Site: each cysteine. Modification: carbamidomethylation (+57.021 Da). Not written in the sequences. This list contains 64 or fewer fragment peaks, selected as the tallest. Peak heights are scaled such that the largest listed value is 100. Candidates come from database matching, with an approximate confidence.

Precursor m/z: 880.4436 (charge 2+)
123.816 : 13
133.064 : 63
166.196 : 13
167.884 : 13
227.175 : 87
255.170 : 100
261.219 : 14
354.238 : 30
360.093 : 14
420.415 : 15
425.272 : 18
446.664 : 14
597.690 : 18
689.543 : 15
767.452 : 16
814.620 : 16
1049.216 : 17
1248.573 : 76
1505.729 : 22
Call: (ac)-VLVASPSYDEAYLYK, very low, 35%
Observed mass: 1758.873 Da
Assigned peaks: 1248.573 -> y10+, 1505.729 -> y13+, 255.170 -> b2+, 354.238 -> b3+, 425.272 -> b4+, 227.175 -> a2+

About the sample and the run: Sample organism: Flavobacterium johnsoniae. Experimental condition: strain: CJ1827 (streptomycin-resistant derivative of ATCC 17061); material: cell lysate; medium: Casitone Yeast Extract (CYE); extract: anti-GFP co-immunoprecipitation after DSSO cross-linking. Enzyme used for proteolysis: trypsin. The measurements were made on Q Exactive Plus. Fragments with a clear isotope pattern were recalculated as singly charged ions.